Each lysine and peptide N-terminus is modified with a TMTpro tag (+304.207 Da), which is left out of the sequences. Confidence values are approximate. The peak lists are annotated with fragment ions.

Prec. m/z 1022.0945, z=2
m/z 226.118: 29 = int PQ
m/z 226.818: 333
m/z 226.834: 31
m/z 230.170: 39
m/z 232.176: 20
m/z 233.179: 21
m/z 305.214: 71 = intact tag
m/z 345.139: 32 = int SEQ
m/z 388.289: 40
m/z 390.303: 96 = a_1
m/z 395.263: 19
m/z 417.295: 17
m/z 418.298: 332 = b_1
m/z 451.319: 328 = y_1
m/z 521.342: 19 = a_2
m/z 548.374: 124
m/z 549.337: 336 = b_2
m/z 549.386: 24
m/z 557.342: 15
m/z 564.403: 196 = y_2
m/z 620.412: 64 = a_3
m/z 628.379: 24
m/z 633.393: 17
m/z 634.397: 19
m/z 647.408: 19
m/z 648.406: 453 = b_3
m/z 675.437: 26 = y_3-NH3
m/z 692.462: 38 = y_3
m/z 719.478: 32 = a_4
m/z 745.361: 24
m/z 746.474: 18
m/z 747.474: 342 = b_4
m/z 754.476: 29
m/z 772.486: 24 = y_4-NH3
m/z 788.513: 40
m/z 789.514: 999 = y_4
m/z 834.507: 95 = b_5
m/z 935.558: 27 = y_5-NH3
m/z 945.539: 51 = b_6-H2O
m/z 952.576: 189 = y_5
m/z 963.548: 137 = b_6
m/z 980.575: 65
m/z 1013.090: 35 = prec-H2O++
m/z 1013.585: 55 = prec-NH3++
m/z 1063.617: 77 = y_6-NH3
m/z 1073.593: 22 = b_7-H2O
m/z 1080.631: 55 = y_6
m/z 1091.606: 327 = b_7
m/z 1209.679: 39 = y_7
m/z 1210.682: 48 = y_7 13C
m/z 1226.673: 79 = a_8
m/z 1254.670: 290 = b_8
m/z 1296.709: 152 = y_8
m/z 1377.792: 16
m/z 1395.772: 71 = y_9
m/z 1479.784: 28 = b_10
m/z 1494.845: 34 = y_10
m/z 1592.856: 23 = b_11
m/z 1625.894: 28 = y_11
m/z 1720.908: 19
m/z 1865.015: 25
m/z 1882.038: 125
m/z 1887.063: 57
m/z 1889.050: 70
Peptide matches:
1. LMVVSEQYPQLK	high
Modified residues: only the fixed ones
Formula: C81[13C]14H157N17[15N]4O25S
Monoisotopic mass: 2042.1731 Da
Precursor mass error: +0.6 ppm
Bond coverage: 11 of 11
Protein match: Probable lipoprotein (lemA, Q6MNN7)
Position in protein: 109-120
Order not fixed by the main ion series: none

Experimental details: The sample derives from Bdellovibrio bacteriovorus HD100. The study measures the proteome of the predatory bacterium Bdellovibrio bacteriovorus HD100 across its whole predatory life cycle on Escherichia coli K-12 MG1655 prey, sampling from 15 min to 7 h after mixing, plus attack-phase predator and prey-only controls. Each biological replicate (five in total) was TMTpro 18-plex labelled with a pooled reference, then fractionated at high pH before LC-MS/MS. Conditions of this sample: strain: HD100 and K-12 MG1655; material: cell pellet; genotype: wild type; medium: Ca/HEPES buffer. The proteins underwent trypsin digestion. Mass spectrometer: Orbitrap Fusion Lumos.